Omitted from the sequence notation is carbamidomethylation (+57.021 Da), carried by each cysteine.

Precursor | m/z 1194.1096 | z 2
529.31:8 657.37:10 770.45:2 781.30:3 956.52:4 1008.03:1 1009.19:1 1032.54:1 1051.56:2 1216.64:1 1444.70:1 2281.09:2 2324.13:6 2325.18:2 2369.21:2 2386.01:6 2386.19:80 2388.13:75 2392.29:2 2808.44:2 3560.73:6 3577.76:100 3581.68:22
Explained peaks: 529.31: y5, 657.37: y6, 770.45: y7, 781.30: b8, 956.52: y9, 1008.03: y19 2+
Likeliest peptide: DGSISSSM(ox)PVLDLIDAIQPGSIR
Reliability: high, 90%
Chemical formula: C101H171N27O37S | Backbone bonds with an ion: 6 of 22 | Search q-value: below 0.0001 | Residues the ladder does not order: D1-I4, S5-M8, P9-I14, D15-A16, P19-R23

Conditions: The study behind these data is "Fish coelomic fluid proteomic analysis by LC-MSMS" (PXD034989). Digestion: trypsin. Recorded on timsTOF Pro.